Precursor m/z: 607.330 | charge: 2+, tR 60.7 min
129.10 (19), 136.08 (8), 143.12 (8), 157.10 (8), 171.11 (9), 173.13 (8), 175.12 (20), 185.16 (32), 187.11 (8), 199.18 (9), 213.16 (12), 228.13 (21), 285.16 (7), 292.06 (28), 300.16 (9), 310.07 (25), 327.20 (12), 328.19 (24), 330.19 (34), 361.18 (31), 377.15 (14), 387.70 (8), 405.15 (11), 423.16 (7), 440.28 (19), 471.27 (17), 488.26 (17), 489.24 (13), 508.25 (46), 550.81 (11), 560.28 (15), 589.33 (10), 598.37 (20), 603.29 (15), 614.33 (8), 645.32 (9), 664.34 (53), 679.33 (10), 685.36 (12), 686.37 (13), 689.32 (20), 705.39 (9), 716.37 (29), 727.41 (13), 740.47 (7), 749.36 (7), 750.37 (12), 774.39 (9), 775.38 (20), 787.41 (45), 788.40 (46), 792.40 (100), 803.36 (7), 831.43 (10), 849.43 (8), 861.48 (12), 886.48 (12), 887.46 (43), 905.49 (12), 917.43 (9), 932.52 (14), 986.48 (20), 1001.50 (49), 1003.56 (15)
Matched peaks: 175.12 is y1 +R, 361.18 is y3 +GE, 489.24 is y5 +GA, 560.28 is y6 +A, 689.32 is y7 +E, 788.40 is y8 +V, 887.46 is y9 +V, 157.10 is b2 +GV, 228.13 is b3 +A, 327.20 is b4 +V, 129.10 is a2, 300.16 is internal VEA, 328.19 is internal VVE
Best match: GVAVVVEAGAGER - 99%
Elemental formula: C51H88N16O18
Explained intensity: 23%
Bond coverage: 9 of 12
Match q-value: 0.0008
Source protein: NAD(P) transhydrogenase subunit alpha part 1 (pntAa, P96832)
Residues: 38-50
Organism: Mycobacterium tuberculosis
Observed mass: 1212.645 Da
Residues the ladder does not order: G1-V2, G9-A10, G11-E12

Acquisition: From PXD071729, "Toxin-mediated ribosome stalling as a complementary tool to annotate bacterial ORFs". Material from Mycobacterium tuberculosis H37Rv was analysed. Enzyme used for proteolysis: trypsin. Acquisition was done on Orbitrap Eclipse.